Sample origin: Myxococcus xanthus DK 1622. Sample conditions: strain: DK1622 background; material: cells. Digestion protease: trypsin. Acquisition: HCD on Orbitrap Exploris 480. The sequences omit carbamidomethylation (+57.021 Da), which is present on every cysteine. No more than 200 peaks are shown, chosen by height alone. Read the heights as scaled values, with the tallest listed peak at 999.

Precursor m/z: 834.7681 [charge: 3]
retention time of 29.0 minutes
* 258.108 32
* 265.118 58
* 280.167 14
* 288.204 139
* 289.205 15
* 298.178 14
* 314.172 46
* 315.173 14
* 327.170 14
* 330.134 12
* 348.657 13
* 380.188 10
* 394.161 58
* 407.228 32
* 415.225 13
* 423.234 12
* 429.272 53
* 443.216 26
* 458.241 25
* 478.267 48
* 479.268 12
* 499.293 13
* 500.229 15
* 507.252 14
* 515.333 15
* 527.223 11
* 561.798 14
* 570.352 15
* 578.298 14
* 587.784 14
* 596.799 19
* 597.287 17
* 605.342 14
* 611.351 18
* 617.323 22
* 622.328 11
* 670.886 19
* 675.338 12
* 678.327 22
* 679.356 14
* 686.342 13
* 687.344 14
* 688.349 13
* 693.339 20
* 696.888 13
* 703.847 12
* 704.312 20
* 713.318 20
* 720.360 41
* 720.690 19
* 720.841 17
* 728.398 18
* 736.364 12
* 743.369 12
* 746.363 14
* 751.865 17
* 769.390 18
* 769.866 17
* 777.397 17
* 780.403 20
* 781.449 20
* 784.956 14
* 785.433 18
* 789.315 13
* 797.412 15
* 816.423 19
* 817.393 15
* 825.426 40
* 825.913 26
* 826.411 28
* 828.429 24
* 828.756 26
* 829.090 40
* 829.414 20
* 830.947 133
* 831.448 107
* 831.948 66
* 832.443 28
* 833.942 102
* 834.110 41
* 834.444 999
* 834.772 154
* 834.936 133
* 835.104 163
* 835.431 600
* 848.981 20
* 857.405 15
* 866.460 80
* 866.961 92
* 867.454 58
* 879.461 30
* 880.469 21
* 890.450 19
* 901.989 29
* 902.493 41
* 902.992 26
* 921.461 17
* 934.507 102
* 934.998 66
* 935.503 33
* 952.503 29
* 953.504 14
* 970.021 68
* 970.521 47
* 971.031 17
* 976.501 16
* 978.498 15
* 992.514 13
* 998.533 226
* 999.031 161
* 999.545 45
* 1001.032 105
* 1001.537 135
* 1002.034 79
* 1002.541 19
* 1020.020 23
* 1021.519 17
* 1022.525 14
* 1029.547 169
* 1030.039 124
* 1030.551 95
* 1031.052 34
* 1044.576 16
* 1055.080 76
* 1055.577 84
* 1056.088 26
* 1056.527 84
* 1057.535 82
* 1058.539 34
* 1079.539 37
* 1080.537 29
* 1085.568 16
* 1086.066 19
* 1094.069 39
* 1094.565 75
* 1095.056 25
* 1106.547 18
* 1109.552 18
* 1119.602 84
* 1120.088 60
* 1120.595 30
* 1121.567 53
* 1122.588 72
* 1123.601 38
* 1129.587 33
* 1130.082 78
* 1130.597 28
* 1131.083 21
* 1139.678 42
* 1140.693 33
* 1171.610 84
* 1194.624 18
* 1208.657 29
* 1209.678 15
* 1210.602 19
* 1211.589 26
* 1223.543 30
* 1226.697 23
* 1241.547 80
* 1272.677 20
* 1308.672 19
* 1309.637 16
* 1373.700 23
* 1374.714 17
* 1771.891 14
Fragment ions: y5 515.333, y12^2 670.886, y13^2 +D 728.398, y14^2 +L 784.956, y15^2 +Q 848.981, y17^2 +GN 934.507, y18^2 +A 970.021, y19^2 +G 998.533, y20^2 +L 1055.080, y21^2 +E 1119.602, b2 +TY 265.118, b3 +E 394.161, b4 +L 507.252, b20^2 1079.539, b21-H2O^2 1120.088, parent^3 834.772, int DVV 314.172, int DVV M+1 315.173, parent^3 M+1 835.104, y18^2 M+1 970.521, y19^2 M+1 999.031, y20^2 M+1 1055.577, y20^2 M+2 1056.088, b21-H2O^2 M+1 1120.595
Best candidate: TYELGAGNQLDVVRVEQDVAVAR
Assignment confidence: firm, 99%
Formula: C107H176N32O37
Theoretical neutral mass: 2501.2874 Da
Share of listed intensity explained: 20%
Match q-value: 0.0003
Protein: Efflux transporter, HAE1 family, outer membrane efflux protein (MXAN_5030, Q1D2D8)
Position in protein: 209-231
Taxon: Myxococcus xanthus
Precursor neutral mass: 2501.282 Da